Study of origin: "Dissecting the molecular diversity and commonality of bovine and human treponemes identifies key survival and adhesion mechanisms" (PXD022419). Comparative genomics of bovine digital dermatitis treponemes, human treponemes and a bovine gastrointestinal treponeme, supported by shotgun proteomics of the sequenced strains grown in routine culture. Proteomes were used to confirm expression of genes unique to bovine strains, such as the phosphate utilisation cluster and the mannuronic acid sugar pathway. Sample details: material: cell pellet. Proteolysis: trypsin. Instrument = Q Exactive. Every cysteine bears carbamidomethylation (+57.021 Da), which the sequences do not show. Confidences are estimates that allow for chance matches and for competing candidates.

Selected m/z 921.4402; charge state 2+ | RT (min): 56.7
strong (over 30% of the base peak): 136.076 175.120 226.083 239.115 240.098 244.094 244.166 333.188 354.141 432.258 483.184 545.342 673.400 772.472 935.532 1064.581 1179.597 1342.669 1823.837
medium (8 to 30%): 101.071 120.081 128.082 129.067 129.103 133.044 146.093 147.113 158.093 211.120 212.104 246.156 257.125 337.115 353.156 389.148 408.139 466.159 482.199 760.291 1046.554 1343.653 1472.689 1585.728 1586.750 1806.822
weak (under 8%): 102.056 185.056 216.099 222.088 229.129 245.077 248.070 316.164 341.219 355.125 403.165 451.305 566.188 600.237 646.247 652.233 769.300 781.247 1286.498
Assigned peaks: 175.120 -> y1 +R, 246.156 -> y2 +A, 333.188 -> y3 +S, 432.258 -> y4 +V, 545.342 -> y5 +L, 673.400 -> y6 +Q, 772.472 -> y7 +V, 935.532 -> y8 +Y, 1064.581 -> y9 +E, 1179.597 -> y10 +D, 1342.669 -> y11 +Y, 257.125 -> b2 +QQ, 158.093 -> y1-NH3, 316.164 -> y3-NH3, 1046.554 -> y9-H2O, 239.115 -> b2-H2O, 240.098 -> b2-NH3, 353.156 -> b3-H2O, 354.141 -> b3-NH3, 482.199 -> b4-H2O, 483.184 -> b4-NH3, 646.247 -> b5-NH3, 760.291 -> b6-H2O, 101.071 -> a1, 229.129 -> a2, 216.099 -> int. NE-CO, 226.083 -> int. NE-H2O, 244.094 -> int. NE, 245.077 -> int. DE, 341.219 -> int. VQL, 408.139 -> int. EYD, 102.056 -> imm E, 136.076 -> imm Y
Peptide call: QQNEYDEYVQLVSAR (prob. 0.99)
Monoisotopic mass: 1840.8592 Da
Precursor error: +3.6 ppm
Matched intensity: 69%
Backbone bonds with an ion: 12 of 14
Observed mass: 1840.866 Da